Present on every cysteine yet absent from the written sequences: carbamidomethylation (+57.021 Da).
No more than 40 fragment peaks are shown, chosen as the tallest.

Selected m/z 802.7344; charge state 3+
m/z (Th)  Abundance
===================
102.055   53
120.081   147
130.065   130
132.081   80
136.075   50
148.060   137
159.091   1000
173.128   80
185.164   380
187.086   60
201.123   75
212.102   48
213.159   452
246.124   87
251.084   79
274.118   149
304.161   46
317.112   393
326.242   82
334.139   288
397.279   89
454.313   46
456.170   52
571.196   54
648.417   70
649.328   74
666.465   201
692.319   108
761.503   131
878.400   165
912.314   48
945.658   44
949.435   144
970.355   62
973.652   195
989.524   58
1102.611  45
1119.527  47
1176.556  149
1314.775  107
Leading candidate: VLIALRPPLPEDPNEDDTSWE (confidence 0.90)
PTMs: none
Molecular formula: C107H164N26O37
Calculated monoisotopic mass: 2405.1751 Da
Matched intensity: 61%
Bond coverage: 8 of 20
Neutral mass: 2405.181 Da
Residues whose order the peaks leave open: V1-L2, L5-R6, P7-L9, P10-D12, P13-S19
Fragment ions:
y1 +E	148.060
y2 +W	334.139
b2 +VL	213.159
b3 +I	326.242
b4 +A	397.279
b6 +LR	666.465
b9 +PPL	973.652
b12 +PED	1314.775
a2	185.164
a9	945.658
int(PN)	212.102
int(SW-CO)	246.124
int(SW)	274.118
int(IALR)	454.313
int(EDPN)	456.170
int(PNEDD)	571.196
imm E	102.055
imm W	159.091

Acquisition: Sample species: Marchantia polymorpha. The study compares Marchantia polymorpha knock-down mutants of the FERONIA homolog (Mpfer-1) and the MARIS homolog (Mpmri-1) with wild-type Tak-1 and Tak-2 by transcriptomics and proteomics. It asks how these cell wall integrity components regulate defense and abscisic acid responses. Sample details: run type: fraction series; material: thallus with rhizoids; pooled conditions: Tak-1, Tak-2, Mpfer-1, Mpmri-1; extract: strong cation exchange fractionation; fraction: SCX fraction 5. Digestion was done with trypsin. Peptides were fragmented with HCD and the spectra were recorded on Q Exactive Plus.